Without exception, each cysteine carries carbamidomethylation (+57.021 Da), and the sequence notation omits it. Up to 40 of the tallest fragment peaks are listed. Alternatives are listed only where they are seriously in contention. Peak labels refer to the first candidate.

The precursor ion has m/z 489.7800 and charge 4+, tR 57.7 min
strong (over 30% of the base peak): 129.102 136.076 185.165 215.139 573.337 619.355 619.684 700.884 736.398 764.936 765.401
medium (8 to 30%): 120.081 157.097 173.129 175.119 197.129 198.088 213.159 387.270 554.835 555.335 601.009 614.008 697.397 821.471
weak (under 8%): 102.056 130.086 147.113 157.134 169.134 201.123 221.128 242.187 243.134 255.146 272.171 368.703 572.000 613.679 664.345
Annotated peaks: 175.119 is y1 +R, 272.171 is y2 +P, 697.397 is y6, 554.835 is y10 2+, 619.355 is y11 2+ +E, 700.884 is y12 2+ +Y, 764.936 is y13 2+ +K, 821.471 is y14 2+ +L, 619.684 is y17 3+ +GSA, 157.097 is b2 +VG, 255.146 is y2-NH3, 129.102 is a2, 169.134 is internal PV-CO, 173.129 is internal VT-CO, 197.129 is internal PV, 201.123 is internal VT, 242.187 is internal LK, 102.056 is imm E, 136.076 is imm Y, 555.335 is y10 2+ isotope
Putative IDs:
1) VGSALKYEALRAPVTQPR [confident]
PTMs: none | Molecular formula: C87H146N26O25 | Theoretical neutral mass: 1955.0952 Da | Mass error: -2.2 ppm | Matched intensity: 61% | Taxon: Homo sapiens

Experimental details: Sample species: Homo sapiens. Experimental condition: material: peripheral blood mononuclear cells; treatment: inflammatory stimulation plus dexamethasone; extract: cytoplasmic proteins. Cleavage enzyme: trypsin. Fragmentation = HCD.